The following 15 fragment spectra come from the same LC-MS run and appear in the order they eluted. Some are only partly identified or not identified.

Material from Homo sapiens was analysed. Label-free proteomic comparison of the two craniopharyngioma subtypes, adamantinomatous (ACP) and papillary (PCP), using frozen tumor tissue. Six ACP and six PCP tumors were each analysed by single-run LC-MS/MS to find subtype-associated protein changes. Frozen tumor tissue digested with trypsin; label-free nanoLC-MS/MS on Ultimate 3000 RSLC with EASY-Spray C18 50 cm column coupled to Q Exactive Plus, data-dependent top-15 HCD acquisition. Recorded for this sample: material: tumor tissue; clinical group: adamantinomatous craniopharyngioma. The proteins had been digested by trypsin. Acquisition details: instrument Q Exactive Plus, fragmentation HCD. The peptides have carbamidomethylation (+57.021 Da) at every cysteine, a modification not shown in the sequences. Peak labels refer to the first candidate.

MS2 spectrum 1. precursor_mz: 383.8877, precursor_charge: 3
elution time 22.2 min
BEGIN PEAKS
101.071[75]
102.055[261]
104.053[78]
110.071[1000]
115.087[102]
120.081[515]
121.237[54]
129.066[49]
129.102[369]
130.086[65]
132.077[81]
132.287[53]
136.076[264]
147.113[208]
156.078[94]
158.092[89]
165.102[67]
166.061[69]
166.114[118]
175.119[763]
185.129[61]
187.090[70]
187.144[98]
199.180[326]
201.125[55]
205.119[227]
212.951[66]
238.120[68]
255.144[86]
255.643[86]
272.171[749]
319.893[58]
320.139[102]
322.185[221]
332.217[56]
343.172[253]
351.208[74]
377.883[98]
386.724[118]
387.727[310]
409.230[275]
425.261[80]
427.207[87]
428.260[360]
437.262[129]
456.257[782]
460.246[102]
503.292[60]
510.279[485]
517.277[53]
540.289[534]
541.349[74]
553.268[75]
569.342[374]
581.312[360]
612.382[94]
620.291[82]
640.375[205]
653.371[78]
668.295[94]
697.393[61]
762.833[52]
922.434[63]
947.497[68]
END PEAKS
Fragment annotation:
| m/z | ion |
|---|---|
| 175.12 | y1 |
| 272.17 | y2 |
| 409.23 | y3 |
| 205.12 | y3++ |
| 510.28 | y4 |
| 255.64 | y4++ |
| 581.31 | y5 |
| 343.17 | b3 |
| 456.26 | b4 |
| 569.34 | b5 |
| 640.38 | b6 |
| 158.09 | y1-NH3 |
| 255.14 | y2-NH3 |
| 428.26 | a4 |
| 541.35 | a5 |
| 612.38 | a6 |
| 377.88 | precursor-H2O+++ |
| 185.13 | internal LA |
| 102.06 | immonium E |
| 110.07 | immonium H |
Sequence: REGLLATHPR
Posterior probability: 99%
Backbone bonds with an ion: 7 of 9
Taxon: Homo sapiens
Observed mass: 1148.641 Da

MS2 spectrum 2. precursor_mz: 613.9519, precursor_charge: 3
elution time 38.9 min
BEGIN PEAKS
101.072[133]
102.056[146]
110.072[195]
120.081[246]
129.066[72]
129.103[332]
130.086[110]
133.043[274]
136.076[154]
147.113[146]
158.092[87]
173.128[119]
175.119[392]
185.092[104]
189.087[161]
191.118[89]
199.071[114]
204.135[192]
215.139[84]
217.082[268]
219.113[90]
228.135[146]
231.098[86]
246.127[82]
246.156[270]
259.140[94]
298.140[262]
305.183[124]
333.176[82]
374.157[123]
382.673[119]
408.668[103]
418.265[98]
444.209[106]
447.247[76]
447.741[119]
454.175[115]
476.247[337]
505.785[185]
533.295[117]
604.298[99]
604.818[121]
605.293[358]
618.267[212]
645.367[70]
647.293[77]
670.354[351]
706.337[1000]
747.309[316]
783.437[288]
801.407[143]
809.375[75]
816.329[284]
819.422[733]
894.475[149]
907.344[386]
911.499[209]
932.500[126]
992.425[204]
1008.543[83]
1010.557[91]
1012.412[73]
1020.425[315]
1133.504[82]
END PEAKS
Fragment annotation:
| m/z | ion |
|---|---|
| 175.12 | y1 |
| 246.16 | y2 |
| 476.25 | y4 |
| 605.29 | y5 |
| 706.34 | y6 |
| 819.42 | y7 |
| 932.50 | y8 |
| 618.27 | b5 |
| 747.31 | b6 |
| 374.16 | b6++ |
| 907.34 | b7 |
| 454.18 | b7++ |
| 1020.43 | b8 |
| 1133.50 | b9 |
| 158.09 | y1-NH3 |
| 801.41 | y7-H2O |
| 992.43 | a8 |
| 215.14 | internal LT |
| 231.10 | internal TE |
| 101.07 | immonium Q |
| 102.06 | immonium E |
| 133.04 | immonium C(cam) |
Sequence: MRDSQECILTETEAR as its M+1 isotope
Posterior probability: 99%
Backbone bonds with an ion: 9 of 14
Taxon: Homo sapiens
Observed mass: 1838.834 Da (M+1 peak)

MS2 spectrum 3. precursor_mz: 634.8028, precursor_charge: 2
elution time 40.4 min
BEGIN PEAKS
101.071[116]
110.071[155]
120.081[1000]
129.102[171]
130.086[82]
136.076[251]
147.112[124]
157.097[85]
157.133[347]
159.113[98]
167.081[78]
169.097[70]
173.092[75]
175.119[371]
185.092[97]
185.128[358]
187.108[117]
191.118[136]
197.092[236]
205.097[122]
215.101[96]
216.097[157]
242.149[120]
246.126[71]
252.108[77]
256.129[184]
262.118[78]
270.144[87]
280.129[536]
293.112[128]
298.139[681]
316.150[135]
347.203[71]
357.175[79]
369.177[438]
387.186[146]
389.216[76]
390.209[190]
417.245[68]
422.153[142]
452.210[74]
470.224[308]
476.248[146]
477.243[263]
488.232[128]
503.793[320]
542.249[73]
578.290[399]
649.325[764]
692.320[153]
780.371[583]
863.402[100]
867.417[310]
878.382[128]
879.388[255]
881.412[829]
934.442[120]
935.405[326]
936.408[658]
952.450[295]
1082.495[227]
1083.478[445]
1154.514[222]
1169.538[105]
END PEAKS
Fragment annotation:
| m/z | ion |
|---|---|
| 175.12 | y1 |
| 390.21 | y4 |
| 477.24 | y5 |
| 578.29 | y6 |
| 649.33 | y7 |
| 780.37 | y8 |
| 881.41 | y9 |
| 952.45 | y10 |
| 216.10 | b2 |
| 879.39 | b9 |
| 936.41 | b10 |
| 863.40 | y9-H2O |
| 934.44 | y10-H2O |
Sequence: [Carbamyl]-ATTATMATSGSAR
Posterior probability: 75%
Lower-ranked matches: other (confidence 25%)
Observed mass: 1267.591 Da

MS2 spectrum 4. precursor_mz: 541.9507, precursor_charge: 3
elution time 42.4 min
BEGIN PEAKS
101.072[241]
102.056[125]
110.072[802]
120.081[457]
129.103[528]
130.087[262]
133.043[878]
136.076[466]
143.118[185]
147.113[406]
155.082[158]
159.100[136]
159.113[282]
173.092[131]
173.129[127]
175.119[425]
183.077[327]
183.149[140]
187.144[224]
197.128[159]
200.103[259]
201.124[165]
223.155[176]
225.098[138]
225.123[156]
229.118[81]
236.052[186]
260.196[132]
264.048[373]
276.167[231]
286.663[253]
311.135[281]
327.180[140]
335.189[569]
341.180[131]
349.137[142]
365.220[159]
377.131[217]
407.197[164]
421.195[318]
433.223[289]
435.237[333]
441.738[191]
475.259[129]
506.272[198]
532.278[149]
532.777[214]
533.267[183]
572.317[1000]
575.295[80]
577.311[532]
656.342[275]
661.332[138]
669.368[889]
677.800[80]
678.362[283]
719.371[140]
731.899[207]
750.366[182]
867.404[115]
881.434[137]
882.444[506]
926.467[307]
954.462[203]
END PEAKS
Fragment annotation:
| m/z | ion |
|---|---|
| 175.12 | y1 |
| 475.26 | y5 |
| 572.32 | y6 |
| 286.66 | y6++ |
| 669.37 | y7 |
| 335.19 | y7++ |
| 731.90 | y14++ |
| 341.18 | b6++ |
| 421.20 | b7++ |
| 954.46 | b8 |
| 133.04 | a1 |
| 926.47 | a8 |
| 365.22 | internal LPPG |
| 678.36 | internal PICLPP |
Sequence: CPGRPICLPPGGSVR as its M+1 isotope
Posterior probability: 99%
Backbone bonds with an ion: 7 of 14
Taxon: Homo sapiens
Observed mass: 1622.830 Da (M+1 peak)

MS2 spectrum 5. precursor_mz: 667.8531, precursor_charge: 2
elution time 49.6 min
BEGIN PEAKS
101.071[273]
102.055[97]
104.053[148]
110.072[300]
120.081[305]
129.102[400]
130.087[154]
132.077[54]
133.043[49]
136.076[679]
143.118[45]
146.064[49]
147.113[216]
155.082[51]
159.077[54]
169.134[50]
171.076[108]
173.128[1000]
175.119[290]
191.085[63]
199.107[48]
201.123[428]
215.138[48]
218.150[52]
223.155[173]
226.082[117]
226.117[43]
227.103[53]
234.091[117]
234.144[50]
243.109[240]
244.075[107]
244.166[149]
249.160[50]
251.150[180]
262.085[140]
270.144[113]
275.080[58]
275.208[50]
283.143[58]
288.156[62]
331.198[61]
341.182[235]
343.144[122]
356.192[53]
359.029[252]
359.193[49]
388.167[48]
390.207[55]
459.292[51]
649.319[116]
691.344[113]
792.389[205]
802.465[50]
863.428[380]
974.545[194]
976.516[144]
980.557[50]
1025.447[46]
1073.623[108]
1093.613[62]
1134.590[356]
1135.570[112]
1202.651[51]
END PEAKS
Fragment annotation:
| m/z | ion |
|---|---|
| 147.11 | y1 |
| 244.17 | y2 |
| 331.20 | y3 |
| 691.34 | y7 |
| 792.39 | y8 |
| 863.43 | y9 |
| 976.52 | y10 |
| 1134.59 | y12 |
| 201.12 | b2 |
| 288.16 | b3 |
| 359.19 | b4 |
| 129.10 | y1-H2O |
| 130.09 | y1-NH3 |
| 270.14 | b3-H2O |
| 341.18 | b4-H2O |
| 173.13 | a2 |
| 104.05 | immonium M |
Sequence: TVSAIATTAMGSPK
Posterior probability: 99%
Backbone bonds with an ion: 9 of 13
Taxon: Homo sapiens
Observed mass: 1333.692 Da

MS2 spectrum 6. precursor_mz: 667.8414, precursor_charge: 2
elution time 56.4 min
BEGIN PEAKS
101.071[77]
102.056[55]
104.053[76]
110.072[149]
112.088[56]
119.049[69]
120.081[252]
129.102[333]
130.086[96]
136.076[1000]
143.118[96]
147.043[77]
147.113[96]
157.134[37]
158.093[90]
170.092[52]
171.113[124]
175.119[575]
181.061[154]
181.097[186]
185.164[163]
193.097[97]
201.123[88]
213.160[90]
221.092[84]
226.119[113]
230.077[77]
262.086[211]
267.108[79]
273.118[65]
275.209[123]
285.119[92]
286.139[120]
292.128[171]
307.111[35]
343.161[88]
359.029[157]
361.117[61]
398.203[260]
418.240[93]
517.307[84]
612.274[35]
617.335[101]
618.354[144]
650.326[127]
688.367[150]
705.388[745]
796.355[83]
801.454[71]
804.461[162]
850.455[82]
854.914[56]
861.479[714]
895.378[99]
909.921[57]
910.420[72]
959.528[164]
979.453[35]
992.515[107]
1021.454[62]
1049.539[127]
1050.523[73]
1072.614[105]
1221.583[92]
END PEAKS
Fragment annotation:
| m/z | ion |
|---|---|
| 175.12 | y1 |
| 418.24 | y4 |
| 517.31 | y5 |
| 618.35 | y6 |
| 705.39 | y7 |
| 804.46 | y8 |
| 861.48 | y9 |
| 992.52 | y10 |
| 1049.54 | y11 |
| 1221.58 | y13 |
| 171.11 | b2 |
| 286.14 | b3 |
| 343.16 | b4 |
| 158.09 | y1-NH3 |
| 688.37 | y7-NH3 |
| 612.27 | b7-H2O |
| 143.12 | a2 |
| 230.08 | internal GDG |
| 361.12 | internal GDGM |
| 104.05 | immonium M |
| 112.09 | immonium R-NH3 |
Sequence: LGDGMGVSTVTAAR
Posterior probability: 99%
Backbone bonds with an ion: 11 of 13
Observed mass: 1333.668 Da

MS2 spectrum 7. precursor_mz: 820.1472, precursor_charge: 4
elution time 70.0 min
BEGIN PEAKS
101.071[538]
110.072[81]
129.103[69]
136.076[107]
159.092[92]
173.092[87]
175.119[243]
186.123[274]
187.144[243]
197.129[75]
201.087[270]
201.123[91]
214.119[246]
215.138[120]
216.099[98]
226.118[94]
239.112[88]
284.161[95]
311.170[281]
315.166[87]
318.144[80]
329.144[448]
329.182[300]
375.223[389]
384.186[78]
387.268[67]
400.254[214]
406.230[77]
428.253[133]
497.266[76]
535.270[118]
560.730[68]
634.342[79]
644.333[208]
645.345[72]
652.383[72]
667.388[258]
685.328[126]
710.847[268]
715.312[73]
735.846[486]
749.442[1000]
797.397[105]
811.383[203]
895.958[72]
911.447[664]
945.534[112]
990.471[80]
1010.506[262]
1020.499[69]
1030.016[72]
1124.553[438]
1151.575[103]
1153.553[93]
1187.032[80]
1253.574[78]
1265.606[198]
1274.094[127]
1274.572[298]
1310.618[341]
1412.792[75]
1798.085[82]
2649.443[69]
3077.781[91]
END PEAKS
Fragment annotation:
| m/z | ion |
|---|---|
| 175.12 | y1 |
| 387.27 | y3 |
| 652.38 | y6 |
| 749.44 | y7 |
| 375.22 | y7++ |
| 1151.58 | y10 |
| 1265.61 | y11 |
| 1187.03 | y22++ |
| 1274.09 | y24++ |
| 215.14 | b2 |
| 329.18 | b3 |
| 428.25 | b4 |
| 1020.50 | y9-NH3 |
| 197.13 | b2-H2O |
| 311.17 | b3-H2O |
| 497.27 | b5-H2O |
| 187.14 | a2 |
| 400.25 | a4 |
| 226.12 | internal PAG |
| 315.17 | internal TNV |
| 101.07 | immonium Q |
| 110.07 | immonium H |
Sequence: ITNVSTISSNN[Deamidated]GCHPGGLTVNNCQPAGHVLR as its M+2 isotope
Posterior probability: 70%
Lower-ranked matches: ITNVSTISSN[Deamidated]NGCHPGGLTVNNCQPAGHVLR as its M+2 isotope (confidence 15%); other (confidence 15%)
Taxon: Homo sapiens
Observed mass: 3276.560 Da (M+2 peak)

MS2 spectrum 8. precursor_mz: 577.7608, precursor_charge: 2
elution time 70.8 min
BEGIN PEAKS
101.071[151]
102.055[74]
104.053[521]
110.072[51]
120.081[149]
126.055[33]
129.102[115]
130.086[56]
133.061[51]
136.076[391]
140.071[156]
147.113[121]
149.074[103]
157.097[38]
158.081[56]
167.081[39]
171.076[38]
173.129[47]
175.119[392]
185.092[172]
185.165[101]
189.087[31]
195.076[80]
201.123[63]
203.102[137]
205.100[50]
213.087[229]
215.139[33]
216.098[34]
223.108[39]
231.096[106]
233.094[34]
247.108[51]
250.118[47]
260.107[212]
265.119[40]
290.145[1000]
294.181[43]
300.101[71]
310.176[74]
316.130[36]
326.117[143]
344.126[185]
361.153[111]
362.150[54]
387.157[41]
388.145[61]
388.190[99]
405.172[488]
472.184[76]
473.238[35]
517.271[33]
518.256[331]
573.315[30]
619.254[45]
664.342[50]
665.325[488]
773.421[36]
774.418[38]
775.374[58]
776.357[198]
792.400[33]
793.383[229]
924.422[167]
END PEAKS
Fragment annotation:
| m/z | ion |
|---|---|
| 175.12 | y1 |
| 290.15 | y2 |
| 405.17 | y3 |
| 518.26 | y4 |
| 665.33 | y5 |
| 793.38 | y6 |
| 924.42 | y7 |
| 231.10 | b2 |
| 388.15 | y3-NH3 |
| 775.37 | y6-H2O |
| 776.36 | y6-NH3 |
| 388.19 | y6-H2O++ |
| 213.09 | b2-H2O |
| 344.13 | b3-H2O |
| 472.18 | b4-H2O |
| 619.25 | b5-H2O |
| 102.06 | a1 |
| 203.10 | a2 |
| 205.10 | internal TM-CO |
| 233.09 | internal TM |
| 260.11 | internal MQ |
| 361.15 | internal TMQ |
| 101.07 | immonium Q |
| 104.05 | immonium M |
| 120.08 | immonium F |
Sequence: ETMQFLN[Deamidated]DR
Posterior probability: 99%
Backbone bonds with an ion: 7 of 8
Observed mass: 1153.507 Da

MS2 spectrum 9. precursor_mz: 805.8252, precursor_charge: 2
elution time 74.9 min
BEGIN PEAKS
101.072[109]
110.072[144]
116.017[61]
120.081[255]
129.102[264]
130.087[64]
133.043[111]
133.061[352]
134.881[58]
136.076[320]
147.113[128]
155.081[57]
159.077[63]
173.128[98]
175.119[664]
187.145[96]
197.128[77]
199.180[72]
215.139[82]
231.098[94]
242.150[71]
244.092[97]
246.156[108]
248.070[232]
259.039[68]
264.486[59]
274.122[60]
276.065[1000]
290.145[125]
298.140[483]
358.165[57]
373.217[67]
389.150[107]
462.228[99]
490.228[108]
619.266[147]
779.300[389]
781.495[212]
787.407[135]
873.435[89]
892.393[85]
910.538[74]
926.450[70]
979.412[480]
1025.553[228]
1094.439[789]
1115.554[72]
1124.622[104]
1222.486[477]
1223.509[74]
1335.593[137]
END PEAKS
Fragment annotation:
| m/z | ion |
|---|---|
| 175.12 | y1 |
| 290.15 | y2 |
| 490.23 | y4 |
| 619.27 | y5 |
| 779.30 | y6 |
| 892.39 | y7 |
| 979.41 | y8 |
| 1094.44 | y9 |
| 1222.49 | y10 |
| 1335.59 | y11 |
| 276.07 | b2 |
| 389.15 | b3 |
| 248.07 | a2 |
| 242.15 | internal LQ |
| 244.09 | internal QN[Deamidated] |
| 274.12 | internal CL |
| 101.07 | immonium Q |
| 133.04 | immonium C(cam) |
Sequence: DCLQN[Deamidated]SLCEAEDR
Posterior probability: 99%
Backbone bonds with an ion: 10 of 12
Observed mass: 1609.636 Da

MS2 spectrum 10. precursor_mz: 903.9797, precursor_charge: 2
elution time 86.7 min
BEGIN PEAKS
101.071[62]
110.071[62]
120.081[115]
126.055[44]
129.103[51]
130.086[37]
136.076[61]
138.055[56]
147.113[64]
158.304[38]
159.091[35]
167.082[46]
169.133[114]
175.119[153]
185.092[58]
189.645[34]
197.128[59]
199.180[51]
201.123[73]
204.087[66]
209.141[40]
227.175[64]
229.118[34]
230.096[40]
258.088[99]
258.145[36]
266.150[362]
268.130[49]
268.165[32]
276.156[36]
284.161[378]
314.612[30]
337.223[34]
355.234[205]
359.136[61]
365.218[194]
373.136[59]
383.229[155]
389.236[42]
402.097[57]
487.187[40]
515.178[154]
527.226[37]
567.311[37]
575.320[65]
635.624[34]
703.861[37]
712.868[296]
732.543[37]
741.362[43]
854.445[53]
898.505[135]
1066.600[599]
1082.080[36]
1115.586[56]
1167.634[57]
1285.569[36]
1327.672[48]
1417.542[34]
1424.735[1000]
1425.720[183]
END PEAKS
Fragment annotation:
| m/z | ion |
|---|---|
| 175.12 | y1 |
| 898.51 | y8 |
| 1066.60 | y10 |
| 1167.63 | y11 |
| 1327.67 | y12 |
| 1424.74 | y13 |
| 712.87 | y13++ |
| 854.45 | y16++ |
| 197.13 | b2 |
| 284.16 | b3 |
| 383.23 | b4 |
| 741.36 | b7 |
| 575.32 | y11-H2O++ |
| 703.86 | y13-H2O++ |
| 266.15 | b3-H2O |
| 365.22 | b4-H2O |
| 169.13 | a2 |
| 355.23 | a4 |
| 167.08 | internal PS-H2O |
| 185.09 | internal PS |
| 230.10 | internal PC-CO |
| 258.09 | internal PC |
| 258.15 | internal VGT |
| 359.14 | internal PCT |
| 527.23 | internal PCTPA |
| 101.07 | immonium Q |
Sequence: VPSVPCTPAPQVGTQIR
Posterior probability: 99%
Backbone bonds with an ion: 9 of 16
Taxon: Homo sapiens
Observed mass: 1805.945 Da

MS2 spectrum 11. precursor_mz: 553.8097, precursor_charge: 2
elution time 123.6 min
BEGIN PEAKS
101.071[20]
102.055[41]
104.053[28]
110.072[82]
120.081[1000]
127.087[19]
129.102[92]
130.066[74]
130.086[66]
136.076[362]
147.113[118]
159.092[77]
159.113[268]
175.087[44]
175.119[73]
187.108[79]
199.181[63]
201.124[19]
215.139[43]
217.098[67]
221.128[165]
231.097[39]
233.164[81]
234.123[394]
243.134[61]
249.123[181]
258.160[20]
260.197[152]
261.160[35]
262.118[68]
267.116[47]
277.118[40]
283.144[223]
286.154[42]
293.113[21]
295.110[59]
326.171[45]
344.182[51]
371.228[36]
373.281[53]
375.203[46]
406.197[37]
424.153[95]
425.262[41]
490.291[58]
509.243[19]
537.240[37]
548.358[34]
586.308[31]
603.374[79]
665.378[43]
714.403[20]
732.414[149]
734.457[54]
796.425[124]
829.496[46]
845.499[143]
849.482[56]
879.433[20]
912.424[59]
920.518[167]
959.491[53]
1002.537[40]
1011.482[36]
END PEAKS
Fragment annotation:
| m/z | ion |
|---|---|
| 147.11 | y1 |
| 260.20 | y2 |
| 490.29 | y4 |
| 603.37 | y5 |
| 732.41 | y6 |
| 845.50 | y7 |
| 262.12 | b2 |
| 375.20 | b3 |
| 129.10 | y1-H2O |
| 130.09 | y1-NH3 |
| 371.23 | y3-H2O |
| 714.40 | y6-H2O |
| 234.12 | a2 |
| 326.17 | internal ELT-H2O |
| 344.18 | internal ELT |
| 102.06 | immonium E |
| 120.08 | immonium F |
Sequence: NFLELTELK
Posterior probability: 90%
Backbone bonds with an ion: 6 of 8
Observed mass: 1105.605 Da

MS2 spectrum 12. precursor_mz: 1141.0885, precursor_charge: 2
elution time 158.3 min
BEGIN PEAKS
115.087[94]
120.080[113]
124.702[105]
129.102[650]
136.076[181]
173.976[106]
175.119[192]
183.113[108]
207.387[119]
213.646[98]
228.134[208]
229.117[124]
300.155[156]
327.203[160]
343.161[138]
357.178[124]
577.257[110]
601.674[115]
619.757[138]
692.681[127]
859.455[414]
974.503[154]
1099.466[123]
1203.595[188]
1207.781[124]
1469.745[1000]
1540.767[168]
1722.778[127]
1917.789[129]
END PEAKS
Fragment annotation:
| m/z | ion |
|---|---|
| 175.12 | y1 |
| 859.46 | y7 |
| 974.50 | y8 |
| 1469.75 | y13 |
| 1540.77 | y14 |
| 228.13 | b2 |
| 327.20 | b3 |
| 229.12 | internal VE |
| 343.16 | internal NVE |
| 357.18 | internal LN[Deamidated]Q |
Sequence: LNVEVDAAPAVDLN[Deamidated]QVLNETR
Posterior probability: 80%
Lower-ranked matches: LNVEVDAAPAVDLNQVLN[Deamidated]ETR (confidence 5%); other (confidence 15%)
The doubt is over which residue is modified.
Taxon: Homo sapiens
Observed mass: 2280.162 Da

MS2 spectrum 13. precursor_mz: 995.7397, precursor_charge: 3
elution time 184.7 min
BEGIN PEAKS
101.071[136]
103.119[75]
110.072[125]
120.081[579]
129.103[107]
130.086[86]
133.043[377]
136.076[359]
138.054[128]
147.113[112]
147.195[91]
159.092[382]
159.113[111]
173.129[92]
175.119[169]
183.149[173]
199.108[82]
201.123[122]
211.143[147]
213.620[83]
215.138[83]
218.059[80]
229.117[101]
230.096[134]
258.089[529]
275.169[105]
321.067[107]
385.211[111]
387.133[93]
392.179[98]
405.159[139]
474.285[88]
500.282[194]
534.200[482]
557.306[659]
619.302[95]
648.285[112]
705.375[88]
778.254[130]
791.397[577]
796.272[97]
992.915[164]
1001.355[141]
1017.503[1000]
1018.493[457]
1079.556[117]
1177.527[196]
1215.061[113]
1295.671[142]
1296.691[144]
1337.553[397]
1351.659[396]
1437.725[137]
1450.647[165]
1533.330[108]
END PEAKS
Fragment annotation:
| m/z | ion |
|---|---|
| 147.11 | y1 |
| 275.17 | y2 |
| 500.28 | y4 |
| 557.31 | y5 |
| 791.40 | y7 |
| 1017.50 | y9 |
| 1177.53 | y10 |
| 1337.55 | y11 |
| 1450.65 | y12 |
| 218.06 | b2 |
| 129.10 | y1-H2O |
| 130.09 | y1-NH3 |
| 796.27 | b7-H2O |
| 133.04 | a1 |
| 230.10 | internal PC-CO |
| 258.09 | internal PC |
| 321.07 | internal CC |
| 387.13 | internal CPE |
| 405.16 | internal PCF |
| 534.20 | internal PCFE |
| 101.07 | immonium Q |
| 120.08 | immonium F |
| 159.09 | immonium W |
Sequence: CGSTCTFWPCFELCCPESFGPQQK as its M+2 isotope
Posterior probability: 90%
Backbone bonds with an ion: 10 of 23
Taxon: Homo sapiens
Observed mass: 2984.197 Da (M+2 peak)

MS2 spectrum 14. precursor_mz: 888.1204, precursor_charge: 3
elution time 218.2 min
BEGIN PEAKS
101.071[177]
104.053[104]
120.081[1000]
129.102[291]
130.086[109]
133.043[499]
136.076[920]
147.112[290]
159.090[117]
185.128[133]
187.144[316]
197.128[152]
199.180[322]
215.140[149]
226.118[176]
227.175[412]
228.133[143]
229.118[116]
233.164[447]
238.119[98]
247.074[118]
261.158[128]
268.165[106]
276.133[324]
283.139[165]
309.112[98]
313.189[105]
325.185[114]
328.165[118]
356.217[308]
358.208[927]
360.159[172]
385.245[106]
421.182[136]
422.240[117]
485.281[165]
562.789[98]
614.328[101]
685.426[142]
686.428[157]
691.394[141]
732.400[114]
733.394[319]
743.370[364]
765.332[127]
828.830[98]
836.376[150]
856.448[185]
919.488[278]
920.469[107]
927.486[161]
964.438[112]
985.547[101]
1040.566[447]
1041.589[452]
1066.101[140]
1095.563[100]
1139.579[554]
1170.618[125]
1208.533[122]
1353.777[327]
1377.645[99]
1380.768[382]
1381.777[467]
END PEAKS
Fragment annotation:
| m/z | ion |
|---|---|
| 147.11 | y1 |
| 261.16 | y3 |
| 358.21 | y4 |
| 765.33 | y7 |
| 836.38 | y8 |
| 964.44 | y9 |
| 215.14 | b2 |
| 385.25 | b4 |
| 985.55 | b9 |
| 1170.62 | b11 |
| 129.10 | y1-H2O |
| 130.09 | y1-NH3 |
| 197.13 | b2-H2O |
| 187.14 | a2 |
| 283.14 | internal QGP |
| 313.19 | internal LQA |
| 101.07 | immonium Q |
| 104.05 | immonium M |
| 133.04 | immonium C(cam) |
| 136.08 | immonium Y |
Sequence: TLLGIIDCVQGPPAM[Oxidation]LQAYEDPGGK as its M+3 isotope
Posterior probability: 70%
Lower-ranked matches: TLLGIIDCVQGP[Oxidation]PAMLQAYEDPGGK as its M+3 isotope (confidence 10%); TLLGIIDCVQGPP[Oxidation]AMLQAYEDPGGK as its M+3 isotope (confidence 10%)
The doubt is over which residue is modified.
Taxon: Homo sapiens
Observed mass: 2661.339 Da (M+3 peak)

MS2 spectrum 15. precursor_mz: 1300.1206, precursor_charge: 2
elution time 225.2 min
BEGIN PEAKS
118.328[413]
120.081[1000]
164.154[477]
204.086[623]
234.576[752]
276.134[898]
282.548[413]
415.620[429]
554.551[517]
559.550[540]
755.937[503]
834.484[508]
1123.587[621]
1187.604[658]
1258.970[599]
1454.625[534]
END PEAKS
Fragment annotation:
| m/z | ion |
|---|---|
| 1187.60 | y11 |
| 276.13 | b2 |
| 1123.59 | y11-CH4SO |
| 120.08 | immonium F |
Sequence: FQLQEVMMEFQGPM[Oxidation]PAGMLIER as its M+1 isotope
Posterior probability: 15%
Lower-ranked matches: FQLQEVMMEFQGPMPAGM[Oxidation]LIER as its M+1 isotope (confidence 10%); other (confidence 75%)
The doubt is over which residue is modified.
Observed mass: 2598.227 Da (M+1 peak)